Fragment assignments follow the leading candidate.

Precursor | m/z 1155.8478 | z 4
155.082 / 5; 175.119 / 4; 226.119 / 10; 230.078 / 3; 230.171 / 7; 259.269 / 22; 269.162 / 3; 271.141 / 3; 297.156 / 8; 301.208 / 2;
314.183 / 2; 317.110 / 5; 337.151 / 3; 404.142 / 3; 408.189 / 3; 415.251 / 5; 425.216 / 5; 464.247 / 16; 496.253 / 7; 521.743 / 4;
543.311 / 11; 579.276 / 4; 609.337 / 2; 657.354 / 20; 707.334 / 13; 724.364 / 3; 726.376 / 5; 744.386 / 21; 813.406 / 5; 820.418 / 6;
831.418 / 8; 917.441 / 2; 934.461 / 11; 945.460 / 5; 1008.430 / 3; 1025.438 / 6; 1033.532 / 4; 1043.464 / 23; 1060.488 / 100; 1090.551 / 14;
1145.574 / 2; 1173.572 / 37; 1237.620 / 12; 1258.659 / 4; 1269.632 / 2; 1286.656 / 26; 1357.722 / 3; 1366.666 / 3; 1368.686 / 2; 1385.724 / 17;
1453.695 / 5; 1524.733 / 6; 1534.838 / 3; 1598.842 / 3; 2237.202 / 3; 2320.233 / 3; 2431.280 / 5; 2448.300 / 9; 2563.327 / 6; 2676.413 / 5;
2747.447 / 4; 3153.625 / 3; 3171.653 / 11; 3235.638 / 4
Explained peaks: int. PG 155.082 | y1+ 175.119 | int. PGA 226.119 | int. ND 230.078 | cleaved tag 230.171 | int. AAQ 271.141 | int. PGAA 297.156 | b1+ 301.208 | int. SND 317.110 | int. SSND 404.142 | b2+ 415.251 | int. PGAAQ 425.216 | y4+ 464.247 | int. PGAAQA 496.253 | b3+ 543.311 | y5+ 579.276 | b4+ 657.354 | y7+ 707.334 | b5-H2O+ 726.376 | b5+ 744.386 | b6-H2O+ 813.406 | y8+ 820.418 | b6+ 831.418 | y9-NH3+ 917.441 | y9+ 934.461 | b7+ 945.460 | y10+ 1033.532 | b8-NH3+ 1043.464 | b8+ 1060.488 | y11+ 1090.551 | a9+ 1145.574 | b9+ 1173.572 | y12+ 1237.620 | a10+ 1258.659 | b10-NH3+ 1269.632 | b10+ 1286.656 | a11+ 1357.722 | y13+ 1366.666 | b11+ 1385.724 | y14+ 1453.695 | y15+ 1524.733 | y19+ 2237.202 | y20-CH4SO+ 2320.233 | y21-CH4SO+ 2448.300 | y22-CH4SO+ 2563.327 | y23-CH4SO+ 2676.413 | y24-CH4SO+ 2747.447 | y29-CH4SO+ 3171.653 | y29+ 3235.638
Leading candidate: (tmt)-ANQNSSNDLLVPGAAQAIDQM(ox)K(tmt)LEIASEFGVNLGADTTSR (0.98)
Modified residues: a TMT 6/10/11-plex tag on the N-terminus, oxidation on M21 and a TMT 6/10/11-plex tag on K22; Chemical formula: C190[13C]8H325N53[15N]2O69S; Precursor mass error: +1.7 ppm; Bond coverage: 24 of 39; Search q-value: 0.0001; From protein: Small, acid-soluble spore protein B (sspB, P04832); Protein positions: 2-41; Measured neutral mass: 4619.362 Da; Residues the ladder does not order: P12-M21, K22-I25, G34-A35, T37-S39

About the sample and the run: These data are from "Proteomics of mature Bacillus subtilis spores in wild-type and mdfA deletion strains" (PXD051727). Derived from Bacillus subtilis PY79. The sample: strain: PY79; material: mature spores; extract: high pH reversed-phase peptide fraction; fraction: 5. enzyme=trypsin. Spectra were acquired on Orbitrap Fusion.